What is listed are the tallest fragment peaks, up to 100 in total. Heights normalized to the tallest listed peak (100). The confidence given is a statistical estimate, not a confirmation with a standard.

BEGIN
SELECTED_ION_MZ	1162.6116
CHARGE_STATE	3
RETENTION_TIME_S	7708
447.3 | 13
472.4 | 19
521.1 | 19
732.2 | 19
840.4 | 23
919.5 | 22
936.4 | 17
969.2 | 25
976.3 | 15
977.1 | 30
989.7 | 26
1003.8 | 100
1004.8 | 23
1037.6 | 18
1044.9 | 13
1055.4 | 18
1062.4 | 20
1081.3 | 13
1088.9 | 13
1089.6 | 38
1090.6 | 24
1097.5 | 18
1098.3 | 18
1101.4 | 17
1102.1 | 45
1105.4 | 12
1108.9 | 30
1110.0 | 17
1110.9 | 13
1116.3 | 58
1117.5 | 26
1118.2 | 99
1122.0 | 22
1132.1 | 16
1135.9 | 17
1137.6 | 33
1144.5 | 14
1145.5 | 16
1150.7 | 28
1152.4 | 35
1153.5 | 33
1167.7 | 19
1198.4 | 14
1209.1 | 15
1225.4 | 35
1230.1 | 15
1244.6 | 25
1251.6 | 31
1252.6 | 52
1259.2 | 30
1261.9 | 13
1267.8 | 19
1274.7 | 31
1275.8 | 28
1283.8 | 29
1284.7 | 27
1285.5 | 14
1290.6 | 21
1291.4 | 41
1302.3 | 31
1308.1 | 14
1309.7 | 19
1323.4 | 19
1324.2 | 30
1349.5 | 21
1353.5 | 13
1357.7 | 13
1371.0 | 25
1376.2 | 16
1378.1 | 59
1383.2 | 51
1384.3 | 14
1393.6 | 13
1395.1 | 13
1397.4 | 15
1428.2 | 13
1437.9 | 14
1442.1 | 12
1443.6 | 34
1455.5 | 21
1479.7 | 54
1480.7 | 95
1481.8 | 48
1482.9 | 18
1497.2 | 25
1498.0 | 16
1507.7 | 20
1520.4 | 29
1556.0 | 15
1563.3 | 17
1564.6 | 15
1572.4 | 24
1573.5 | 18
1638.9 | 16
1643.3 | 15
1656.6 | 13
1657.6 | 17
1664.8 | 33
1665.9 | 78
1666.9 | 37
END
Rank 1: [TMT6plex]-LEEMGFTDVGPEN[Deamidated]K[TMT6plex]PVSVQETYEAK[TMT6plex] - 0.60 / [TMT6plex]-LEEMGFTDVGPENK[TMT6plex]PVSVQ[Deamidated]ETYEAK[TMT6plex] - 0.15
Ion assignments (best match):
b14++	1003.8
y16++	1118.2
y21++	1378.1
y11+	1479.7
b16++	1102.1
y15++	1089.6
y18++	1225.4
b8+	1152.4
y22++	1443.6
b9+	1251.6
b19++	1259.2
b23++	1520.4
y24++	1572.4
y5+	840.4
y20++	1349.5
b10-H2O+	1290.6
y23++	1507.7
y17++	1167.7
b2+	472.4
b4+	732.2
b7+	1037.6
y7+	1097.5
b6+	936.4
b17++	1145.5
b24++	1556.0
y2+	447.3

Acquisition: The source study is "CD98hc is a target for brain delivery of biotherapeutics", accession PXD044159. Organism(s): Homo sapiens. Digested with trypsin. Precursors were fragmented using CID; instrument: Orbitrap Fusion. Fragments were measured at unit resolution, so match them within 0.5 m/z.